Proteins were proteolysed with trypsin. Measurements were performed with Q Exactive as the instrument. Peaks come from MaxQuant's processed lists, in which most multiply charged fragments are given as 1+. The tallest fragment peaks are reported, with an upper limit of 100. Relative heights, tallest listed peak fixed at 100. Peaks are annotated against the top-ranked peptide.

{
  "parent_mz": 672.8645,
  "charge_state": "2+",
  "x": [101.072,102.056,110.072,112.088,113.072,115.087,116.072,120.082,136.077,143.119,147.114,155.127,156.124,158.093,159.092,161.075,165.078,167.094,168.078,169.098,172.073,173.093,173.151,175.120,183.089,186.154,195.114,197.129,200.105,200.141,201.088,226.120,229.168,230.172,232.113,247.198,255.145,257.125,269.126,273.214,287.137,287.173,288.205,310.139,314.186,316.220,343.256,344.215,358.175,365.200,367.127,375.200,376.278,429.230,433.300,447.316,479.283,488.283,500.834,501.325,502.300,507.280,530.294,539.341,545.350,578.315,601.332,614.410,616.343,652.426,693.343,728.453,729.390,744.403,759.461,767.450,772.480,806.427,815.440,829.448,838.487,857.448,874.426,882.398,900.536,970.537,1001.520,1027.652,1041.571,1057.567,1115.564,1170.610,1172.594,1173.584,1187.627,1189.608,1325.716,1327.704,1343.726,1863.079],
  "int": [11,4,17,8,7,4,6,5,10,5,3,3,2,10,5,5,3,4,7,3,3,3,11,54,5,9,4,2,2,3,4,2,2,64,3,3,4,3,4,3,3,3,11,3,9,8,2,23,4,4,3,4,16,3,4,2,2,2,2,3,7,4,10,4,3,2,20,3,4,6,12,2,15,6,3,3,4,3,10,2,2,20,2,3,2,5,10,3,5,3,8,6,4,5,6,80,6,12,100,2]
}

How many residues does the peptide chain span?
The peptide is 9 residues long.

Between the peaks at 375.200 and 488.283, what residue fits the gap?
A residue mass of 113.084, that of leucine or isoleucine (L/I), matches the observed gap of 113.083.

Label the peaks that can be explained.
175.12	y1
375.20	y3
488.28	y4
616.34	y5
744.40	y6
815.44	y7
1001.52	y8
344.22	b1
530.29	b2
601.33	b3
729.39	b4
857.45	b5
970.54	b6
1041.57	b7
1170.61	b8
158.09	y1-NH3
287.14	y2-NH3
358.18	y3-NH3
316.22	a1
502.30	a2
101.07	imm Q
102.06	imm E
112.09	imm R-NH3
159.09	imm W
230.17	tag ion

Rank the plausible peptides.
[TMT6plex]-NWAQQIAER
How sure: very high, 99%